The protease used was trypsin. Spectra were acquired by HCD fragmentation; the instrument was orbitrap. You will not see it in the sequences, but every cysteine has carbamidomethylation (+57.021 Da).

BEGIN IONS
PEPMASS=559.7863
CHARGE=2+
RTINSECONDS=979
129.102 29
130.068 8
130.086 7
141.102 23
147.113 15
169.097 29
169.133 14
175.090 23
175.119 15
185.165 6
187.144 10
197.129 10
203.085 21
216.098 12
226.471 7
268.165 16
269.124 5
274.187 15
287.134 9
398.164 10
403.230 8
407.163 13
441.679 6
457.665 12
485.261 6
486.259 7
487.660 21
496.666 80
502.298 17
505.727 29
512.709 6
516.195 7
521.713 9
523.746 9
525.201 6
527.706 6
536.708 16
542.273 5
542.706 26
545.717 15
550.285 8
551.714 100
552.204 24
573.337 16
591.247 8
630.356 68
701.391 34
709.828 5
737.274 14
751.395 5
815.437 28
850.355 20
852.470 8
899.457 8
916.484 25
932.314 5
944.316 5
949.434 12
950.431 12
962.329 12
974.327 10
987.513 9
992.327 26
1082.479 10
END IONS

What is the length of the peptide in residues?
11 residues long.

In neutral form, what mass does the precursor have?
From (m/z − 1.00728) × 2 we get 1117.558 Da.

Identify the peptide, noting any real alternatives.
MATNAGAVEVR (99%)

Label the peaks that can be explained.
175.119 [y1], 274.187 [y2], 403.230 [y3], 502.298 [y4], 573.337 [y5], 630.356 [y6], 701.391 [y7], 815.437 [y8], 916.484 [y9], 987.513 [y10], 203.085 [b2], 899.457 [y9-NH3], 485.261 [y10-H2O++], 175.090 [a2], 269.124 [int(ATN-H2O)], 287.134 [int(ATN)]

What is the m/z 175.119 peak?
Assignment for m/z 175.119: y1, i.e. the last residue (R), charge 1+.

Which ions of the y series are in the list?
y1, y2, y3, y4, y5, y6, y7, y8, y9 and y10.

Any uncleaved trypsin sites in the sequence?
It has none.